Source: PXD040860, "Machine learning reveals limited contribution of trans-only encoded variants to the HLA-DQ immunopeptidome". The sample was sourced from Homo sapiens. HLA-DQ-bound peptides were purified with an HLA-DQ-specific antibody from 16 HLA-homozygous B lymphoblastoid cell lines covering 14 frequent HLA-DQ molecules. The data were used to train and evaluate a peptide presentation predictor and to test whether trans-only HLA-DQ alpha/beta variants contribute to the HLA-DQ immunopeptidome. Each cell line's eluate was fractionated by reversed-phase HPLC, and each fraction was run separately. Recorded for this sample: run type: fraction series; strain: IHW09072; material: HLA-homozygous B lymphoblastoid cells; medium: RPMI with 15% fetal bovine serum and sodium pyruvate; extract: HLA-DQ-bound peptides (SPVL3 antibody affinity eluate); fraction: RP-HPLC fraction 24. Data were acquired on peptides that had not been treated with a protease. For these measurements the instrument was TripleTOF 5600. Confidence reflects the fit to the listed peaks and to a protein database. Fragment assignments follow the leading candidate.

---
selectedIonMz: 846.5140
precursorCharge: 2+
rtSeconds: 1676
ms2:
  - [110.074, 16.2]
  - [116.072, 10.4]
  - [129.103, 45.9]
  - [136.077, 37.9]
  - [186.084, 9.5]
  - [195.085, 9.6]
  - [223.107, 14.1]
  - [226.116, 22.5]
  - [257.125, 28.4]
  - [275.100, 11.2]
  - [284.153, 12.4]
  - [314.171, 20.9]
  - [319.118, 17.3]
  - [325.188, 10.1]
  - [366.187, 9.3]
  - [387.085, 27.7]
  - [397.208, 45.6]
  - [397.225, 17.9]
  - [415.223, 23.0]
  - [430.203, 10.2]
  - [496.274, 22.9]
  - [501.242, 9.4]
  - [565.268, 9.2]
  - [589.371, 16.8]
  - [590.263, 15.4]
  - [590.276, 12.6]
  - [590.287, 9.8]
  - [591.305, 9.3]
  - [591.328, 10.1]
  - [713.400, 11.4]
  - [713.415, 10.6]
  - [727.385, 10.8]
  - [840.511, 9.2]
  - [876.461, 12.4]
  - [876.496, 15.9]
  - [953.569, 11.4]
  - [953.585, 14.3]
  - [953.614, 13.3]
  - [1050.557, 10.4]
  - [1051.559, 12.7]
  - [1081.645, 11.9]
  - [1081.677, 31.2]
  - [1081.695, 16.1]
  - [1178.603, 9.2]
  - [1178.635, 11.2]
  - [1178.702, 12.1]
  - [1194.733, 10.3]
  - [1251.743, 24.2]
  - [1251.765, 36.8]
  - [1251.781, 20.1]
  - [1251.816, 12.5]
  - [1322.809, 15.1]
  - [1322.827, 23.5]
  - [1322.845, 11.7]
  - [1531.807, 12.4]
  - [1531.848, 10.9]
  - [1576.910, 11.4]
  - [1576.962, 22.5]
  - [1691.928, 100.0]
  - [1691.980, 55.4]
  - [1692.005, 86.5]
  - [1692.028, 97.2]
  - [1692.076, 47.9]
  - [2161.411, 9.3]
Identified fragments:
116.072,y1 +P
727.385,y6
840.511,y7 +L
953.585,y8 +I
1081.677,y9 +K
1194.733,y10 +L
1251.781,y11 +G
1322.809,y12 +A
257.125,b3 +AAN
1576.962,b15
589.371,y10-NH3^2
1692.028,prec
Ranked matches:
1. AANLAGLKILRVINEP, probability 90%
Modifications: none | Chemical formula: C76H134N22O21 | Calculated mass: 1691.0094 Da | Mass error: +2.4 ppm | Matched intensity: 21% | Cleavages seen: 9 of 15 | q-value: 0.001 | From protein: Heat shock 70 kDa protein 13 (HSPA13, P48723) | Position in protein: 189-204 | Taxon: Homo sapiens | Observed mass: 1691.013 Da